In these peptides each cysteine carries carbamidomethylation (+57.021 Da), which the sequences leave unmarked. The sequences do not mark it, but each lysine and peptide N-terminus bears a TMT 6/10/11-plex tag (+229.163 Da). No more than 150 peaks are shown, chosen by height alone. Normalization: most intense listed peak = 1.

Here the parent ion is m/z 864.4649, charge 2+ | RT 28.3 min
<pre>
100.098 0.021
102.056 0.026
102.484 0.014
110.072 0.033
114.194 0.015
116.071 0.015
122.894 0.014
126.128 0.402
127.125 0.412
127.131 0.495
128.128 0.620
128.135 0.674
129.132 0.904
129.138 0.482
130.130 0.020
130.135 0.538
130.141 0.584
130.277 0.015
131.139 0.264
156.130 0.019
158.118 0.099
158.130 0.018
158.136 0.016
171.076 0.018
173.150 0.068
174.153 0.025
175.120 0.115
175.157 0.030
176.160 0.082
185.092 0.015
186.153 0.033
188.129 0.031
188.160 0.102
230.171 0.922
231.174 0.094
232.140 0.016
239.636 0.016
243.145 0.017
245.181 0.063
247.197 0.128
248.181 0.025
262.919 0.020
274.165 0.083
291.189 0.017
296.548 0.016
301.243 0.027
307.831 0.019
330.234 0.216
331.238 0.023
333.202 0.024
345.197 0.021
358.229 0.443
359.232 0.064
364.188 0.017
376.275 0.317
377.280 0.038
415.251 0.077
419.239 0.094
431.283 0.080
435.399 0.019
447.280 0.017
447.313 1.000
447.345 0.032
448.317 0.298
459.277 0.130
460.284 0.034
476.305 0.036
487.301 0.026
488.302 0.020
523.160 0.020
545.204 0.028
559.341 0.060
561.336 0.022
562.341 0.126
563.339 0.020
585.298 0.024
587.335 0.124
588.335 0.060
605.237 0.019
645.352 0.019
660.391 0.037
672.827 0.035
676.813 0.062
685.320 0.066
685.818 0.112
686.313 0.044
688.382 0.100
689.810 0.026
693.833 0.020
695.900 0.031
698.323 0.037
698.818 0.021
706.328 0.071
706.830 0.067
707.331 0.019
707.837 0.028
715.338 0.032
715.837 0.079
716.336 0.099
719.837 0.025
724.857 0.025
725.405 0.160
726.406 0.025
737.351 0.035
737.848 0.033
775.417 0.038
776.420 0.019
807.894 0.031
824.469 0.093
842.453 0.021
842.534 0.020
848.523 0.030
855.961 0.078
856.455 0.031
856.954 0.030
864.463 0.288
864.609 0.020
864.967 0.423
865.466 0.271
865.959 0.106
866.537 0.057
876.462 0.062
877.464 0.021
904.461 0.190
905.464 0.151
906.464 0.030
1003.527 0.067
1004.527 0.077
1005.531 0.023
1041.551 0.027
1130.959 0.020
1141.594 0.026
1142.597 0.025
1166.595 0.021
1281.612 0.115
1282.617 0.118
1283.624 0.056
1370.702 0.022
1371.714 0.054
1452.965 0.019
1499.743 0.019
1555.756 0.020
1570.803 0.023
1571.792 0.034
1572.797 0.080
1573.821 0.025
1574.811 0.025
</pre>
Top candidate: QTQTSEVYDAK 0.99
Elemental formula: C69[13C]8H124N16[15N]2O26 | Theoretical neutral mass: 1726.9143 Da | Precursor mass error: +0.5 ppm | Cleavages seen: 10 of 10 | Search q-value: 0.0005 | Protein's organism: Mus musculus | Precursor neutral mass: 1726.915 Da | Residues the ladder does not order: none
Identified fragments:
mz,ion
376.275,y1
447.313,y2
562.341,y3
725.405,y4
824.469,y5
1141.594,y8
1370.702,y10
358.229,b1
459.277,b2
587.335,b3
688.382,b4
775.417,b5
904.461,b6
1003.527,b7
1166.595,b8
1281.612,b9
330.234,a1
431.283,a2
559.341,a3
660.391,a4
876.462,a6
855.961,parent-NH3^2
864.463,parent^2
102.056,imm. E
230.171,tag ion
126.128,reporter ion
127.125,reporter ion
127.131,reporter ion
128.128,reporter ion
128.135,reporter ion
129.132,reporter ion
129.138,reporter ion
130.130,reporter ion
130.135,reporter ion
130.141,reporter ion
131.139,reporter ion
231.174,tag ion isotope
331.238,a1 isotope
359.232,b1 isotope
377.280,y1 isotope
448.317,y2 isotope
460.284,b2 isotope
588.335,b3 isotope
726.406,y4 isotope
776.420,b5 isotope
856.455,parent-NH3^2 isotope
856.954,parent-NH3^2 2nd isotope
864.967,parent^2 isotope
865.466,parent^2 2nd isotope
877.464,a6 isotope
905.464,b6 isotope
906.464,b6 2nd isotope
1004.527,b7 isotope
1005.531,b7 2nd isotope
1142.597,y8 isotope
1282.617,b9 isotope
1283.624,b9 2nd isotope

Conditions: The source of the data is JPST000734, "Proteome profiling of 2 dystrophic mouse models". The sample comes from Mus musculus. Experimental condition: strain: C57BL/6 background; material: tibialis anterior muscle; health: mixed: healthy and Duchenne muscular dystrophy models; multiplexed genotypes: wild type, mdx, mdx52 (3 mice each); fraction: IEF fraction 45. The sample was digested using trypsin. Spectra were recorded on Q Exactive using HCD fragmentation.